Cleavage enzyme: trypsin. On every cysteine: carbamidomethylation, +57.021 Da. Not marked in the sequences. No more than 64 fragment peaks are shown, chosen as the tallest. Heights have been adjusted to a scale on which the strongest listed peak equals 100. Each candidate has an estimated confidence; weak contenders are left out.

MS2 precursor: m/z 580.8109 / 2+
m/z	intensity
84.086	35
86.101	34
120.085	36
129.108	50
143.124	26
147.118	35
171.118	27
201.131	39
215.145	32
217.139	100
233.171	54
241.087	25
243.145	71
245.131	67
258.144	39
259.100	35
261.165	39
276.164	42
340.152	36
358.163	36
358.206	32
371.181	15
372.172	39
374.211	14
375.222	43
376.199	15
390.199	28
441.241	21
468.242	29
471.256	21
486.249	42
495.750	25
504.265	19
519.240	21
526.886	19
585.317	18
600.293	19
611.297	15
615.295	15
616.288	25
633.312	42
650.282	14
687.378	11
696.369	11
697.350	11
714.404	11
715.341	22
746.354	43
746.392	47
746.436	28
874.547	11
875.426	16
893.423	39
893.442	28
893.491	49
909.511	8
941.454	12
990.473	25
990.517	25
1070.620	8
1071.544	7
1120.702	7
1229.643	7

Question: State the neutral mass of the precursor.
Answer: Computed: 1159.607 Da. Method: (m/z − 1.00728) × 2.

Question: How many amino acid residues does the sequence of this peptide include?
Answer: Peptide length = 10 residues.

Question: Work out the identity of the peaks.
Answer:
y6 746.392
y3 375.222
y2 276.164
y5 633.312
y4-H2O 486.249
y2-H2O 258.144
int(LEE) 372.172
int(EEV-H2O) 340.152
int(EEV) 358.163
y1 147.118
y3-NH3 358.206
y7 893.442
int(FLE) 390.199
b2 171.118
y5-NH3 616.288
y8(2+) 495.750
y8 990.517
int(FLEE) 519.240
y4 504.265
y7-H2O 875.426
y5-H2O 615.295

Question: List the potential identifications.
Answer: VAPFLEEVEK [near certain]

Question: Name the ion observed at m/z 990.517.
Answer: The ion at m/z 990.517 is y8, corresponding to the last 8 residues (PFLEEVEK), charge 1+.

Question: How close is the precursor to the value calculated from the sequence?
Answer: The expected m/z is 580.8135, making the error -4.5 ppm.